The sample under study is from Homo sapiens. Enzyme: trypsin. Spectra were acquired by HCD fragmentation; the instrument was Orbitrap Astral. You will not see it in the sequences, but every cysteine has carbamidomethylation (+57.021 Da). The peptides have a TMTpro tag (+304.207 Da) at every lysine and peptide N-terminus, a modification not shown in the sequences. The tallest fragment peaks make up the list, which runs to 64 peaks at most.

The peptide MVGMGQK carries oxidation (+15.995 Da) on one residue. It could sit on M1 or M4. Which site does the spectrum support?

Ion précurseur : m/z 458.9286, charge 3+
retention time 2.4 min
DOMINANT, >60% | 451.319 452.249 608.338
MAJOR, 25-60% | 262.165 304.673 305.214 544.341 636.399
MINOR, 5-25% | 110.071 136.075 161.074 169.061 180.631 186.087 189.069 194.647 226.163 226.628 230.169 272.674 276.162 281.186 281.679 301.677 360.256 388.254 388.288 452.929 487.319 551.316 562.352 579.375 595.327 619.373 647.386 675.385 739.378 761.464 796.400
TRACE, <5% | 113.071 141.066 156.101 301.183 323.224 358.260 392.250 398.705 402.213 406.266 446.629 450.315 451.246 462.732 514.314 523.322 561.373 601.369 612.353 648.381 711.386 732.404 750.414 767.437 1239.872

The signal assigned to b(1) at 452.249, b(2) at 551.316 and b(3) at 608.338 is compatible with M1 and not with M4. With the modification at M1, the peptide reads M(+15.99)VGMGQK.

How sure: near certain, 99%
Marked peaks: 451.319 y(1), 226.163 y(1)^2+, 579.375 y(2), 636.399 y(3), 767.437 y(4), 452.249 b(1), 551.316 b(2), 608.338 b(3), 739.378 b(4), 796.400 b(5), 562.352 y(2)-17, 281.679 y(2)-17^2+, 619.373 y(3)-17, 750.414 y(4)-17, 487.319 b(2)-64, 544.341 b(3)-64, 732.404 b(5)-64, 523.322 a(2), 711.386 a(4), 452.929 prec-18^3+, 161.074 int(GM-28), 186.087 int(GQ), 189.069 int(GM), 305.214 tag ion